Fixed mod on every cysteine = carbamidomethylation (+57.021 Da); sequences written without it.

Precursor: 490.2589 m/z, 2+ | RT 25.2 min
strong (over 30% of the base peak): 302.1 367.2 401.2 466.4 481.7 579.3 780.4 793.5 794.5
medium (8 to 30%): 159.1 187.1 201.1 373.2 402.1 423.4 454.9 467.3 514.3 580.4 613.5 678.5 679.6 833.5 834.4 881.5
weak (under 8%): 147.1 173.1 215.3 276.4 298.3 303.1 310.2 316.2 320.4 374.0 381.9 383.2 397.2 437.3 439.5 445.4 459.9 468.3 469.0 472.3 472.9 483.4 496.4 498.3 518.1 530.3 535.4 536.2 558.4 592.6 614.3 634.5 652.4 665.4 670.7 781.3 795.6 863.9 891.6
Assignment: DADVIVGYK
Match confidence: 0.99
Formula: C44H70N10O15
Theoretical neutral mass: 978.5022 Da
Explained intensity: 66%
Backbone bonds with an ion: 7 of 8
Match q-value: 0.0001
Precursor neutral mass: 978.503 Da
Order taken from the database: D1-A2
Peak assignments: y1 (147.1); a2 (159.1); b2 (187.1); b3 (302.1); y2 (310.2); y3 (367.2); a4 (373.2); b4-H2O (383.2); b4 (401.2); b4 iso1 (402.1); y4 (466.4); y4 iso1 (467.3); precursor-H2O²⁺ (481.7); b5-H2O (496.4); b5 (514.3); y5 (579.3); y5 iso1 (580.4); b6 (613.5); b7-H2O (652.4); y6 (678.5); y6 iso1 (679.6); y7 (793.5); y7 iso1 (794.5); b8 (833.5)

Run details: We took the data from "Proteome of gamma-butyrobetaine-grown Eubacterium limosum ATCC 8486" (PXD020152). The sample material stems from Eubacterium limosum. Conditions of this sample: strain: ATCC 8486; genome: CP019962.1; material: cells; treatment: gamma-butyrobetaine as growth substrate; dose: 50 mM; medium: defined anaerobic low salt medium. Enzyme used for proteolysis: trypsin. The mass spectrometer used for acquisition was Orbitrap Fusion. Low-resolution MS/MS; allow 0.5 m/z on fragment masses.